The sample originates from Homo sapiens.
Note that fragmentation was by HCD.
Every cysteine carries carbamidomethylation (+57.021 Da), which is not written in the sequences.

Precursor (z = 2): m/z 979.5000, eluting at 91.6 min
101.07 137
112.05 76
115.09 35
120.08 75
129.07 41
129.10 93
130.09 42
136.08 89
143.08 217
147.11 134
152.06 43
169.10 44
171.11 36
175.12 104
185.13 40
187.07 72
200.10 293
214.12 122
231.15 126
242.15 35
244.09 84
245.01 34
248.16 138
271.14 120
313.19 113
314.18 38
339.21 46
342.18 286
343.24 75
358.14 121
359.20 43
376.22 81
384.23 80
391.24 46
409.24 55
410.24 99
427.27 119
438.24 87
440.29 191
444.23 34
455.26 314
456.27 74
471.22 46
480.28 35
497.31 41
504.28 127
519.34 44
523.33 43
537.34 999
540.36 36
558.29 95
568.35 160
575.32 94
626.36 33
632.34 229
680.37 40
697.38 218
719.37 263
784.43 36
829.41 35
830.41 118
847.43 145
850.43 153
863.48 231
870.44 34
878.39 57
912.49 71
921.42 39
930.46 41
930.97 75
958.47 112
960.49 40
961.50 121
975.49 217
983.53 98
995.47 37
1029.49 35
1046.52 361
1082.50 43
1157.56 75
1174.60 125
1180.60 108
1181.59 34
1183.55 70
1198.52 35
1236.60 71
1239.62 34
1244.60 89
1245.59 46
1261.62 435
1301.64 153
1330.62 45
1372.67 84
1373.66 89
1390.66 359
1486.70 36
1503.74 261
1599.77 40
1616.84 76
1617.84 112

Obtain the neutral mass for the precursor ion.
1956.985 Da, from (m/z − 1.00728) × 2.

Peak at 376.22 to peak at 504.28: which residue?
gap=128.06; residue=glutamine (Q); residue mass=128.06

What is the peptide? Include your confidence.
  AAAQLLQ[+0.9840]SQAQQSGAQQTK | high, 99%

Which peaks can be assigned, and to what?
y12 1261.62, y10 1046.52, y13 1390.66, b5 455.26, internal AQ 200.10, b4 342.18, y7 719.37, y14 1503.74, y6 632.34, b7 697.38, y9 975.49, b2 143.08, b6 568.35, y8 847.43, y2 248.16, immonium Q 101.07, y1 147.11, y4 504.28, y11 1174.60, b3 214.12, internal AAQ 271.14, a5 427.27, y8-NH3 830.41, internal AQL 313.19, y15 13C 1617.84, y9-NH3 958.47, b10 983.53, y5-NH3 558.29, y5 575.32, y1-H2O 129.10, y12-NH3 1244.60, y13-NH3 1373.66, b5-NH3 438.24, y13-H2O 1372.67, y3 376.22, internal AAQL 384.23, y15 1616.84, y11-NH3 1157.56, b9 912.49, y3-NH3 359.20, y1-NH3 130.09, internal GA 129.07, b7-NH3 680.37, a4 314.18, a6 540.36, b8 784.43, y14-NH3 1486.70, y8-H2O 829.41, a2 115.09, internal QL 242.15, y10-NH3 1029.49, b12 1239.62

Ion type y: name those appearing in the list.
y1, y2, y3, y4, y5, y6, y7, y8, y9, y10, y11, y12, y13, y14 and y15.

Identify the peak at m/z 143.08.
Assignment for m/z 143.08: b2, i.e. the first 2 residues (AA), charge 1+.